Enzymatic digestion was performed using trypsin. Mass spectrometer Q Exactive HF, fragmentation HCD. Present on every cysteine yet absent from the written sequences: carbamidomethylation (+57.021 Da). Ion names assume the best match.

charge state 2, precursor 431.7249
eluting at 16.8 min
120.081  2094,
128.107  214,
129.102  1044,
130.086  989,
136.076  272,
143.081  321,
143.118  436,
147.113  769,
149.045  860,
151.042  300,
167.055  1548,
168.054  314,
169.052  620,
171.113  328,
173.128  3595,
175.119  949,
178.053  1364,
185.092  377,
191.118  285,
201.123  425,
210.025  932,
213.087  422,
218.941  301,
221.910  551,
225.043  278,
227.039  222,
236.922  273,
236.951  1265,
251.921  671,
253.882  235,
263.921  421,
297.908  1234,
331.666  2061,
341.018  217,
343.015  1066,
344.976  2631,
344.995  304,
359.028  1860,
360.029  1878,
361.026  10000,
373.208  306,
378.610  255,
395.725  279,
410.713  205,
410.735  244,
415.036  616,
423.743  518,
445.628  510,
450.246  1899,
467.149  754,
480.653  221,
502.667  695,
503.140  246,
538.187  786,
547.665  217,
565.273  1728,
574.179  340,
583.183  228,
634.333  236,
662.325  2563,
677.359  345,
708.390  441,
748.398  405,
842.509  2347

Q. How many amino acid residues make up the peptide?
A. 7 residues long.

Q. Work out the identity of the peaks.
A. 175.12 is y1 +R, 450.25 is y3 +FQ, 565.27 is y4 +D, 662.33 is y5 +P, 331.67 is y5^2, 201.12 is b2 +SI, 173.13 is a2, 120.08 is F immonium

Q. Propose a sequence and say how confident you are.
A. SIPDFQR (prob. 90%)

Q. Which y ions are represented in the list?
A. y1, y3, y4 and y5.

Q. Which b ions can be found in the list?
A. b2.